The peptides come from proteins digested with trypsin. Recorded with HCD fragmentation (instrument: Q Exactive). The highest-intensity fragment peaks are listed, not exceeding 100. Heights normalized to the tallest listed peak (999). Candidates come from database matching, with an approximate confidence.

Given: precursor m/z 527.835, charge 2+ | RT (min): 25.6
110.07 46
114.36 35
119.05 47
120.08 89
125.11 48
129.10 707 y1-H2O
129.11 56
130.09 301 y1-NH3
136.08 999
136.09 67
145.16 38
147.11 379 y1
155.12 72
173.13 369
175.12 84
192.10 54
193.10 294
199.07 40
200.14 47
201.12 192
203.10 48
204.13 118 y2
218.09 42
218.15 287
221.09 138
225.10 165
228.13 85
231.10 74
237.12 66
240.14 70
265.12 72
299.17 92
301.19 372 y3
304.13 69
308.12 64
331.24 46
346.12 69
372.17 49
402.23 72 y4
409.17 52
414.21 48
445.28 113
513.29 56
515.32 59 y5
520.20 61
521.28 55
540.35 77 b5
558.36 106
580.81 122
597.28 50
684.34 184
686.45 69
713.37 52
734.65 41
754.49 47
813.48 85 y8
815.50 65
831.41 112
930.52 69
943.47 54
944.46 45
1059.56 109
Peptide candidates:
1) KLGLQLTPGK, 0.99
Formula: C48H87N13O13
Calculated monoisotopic mass: 1053.6546 Da
Intensity explained: 28%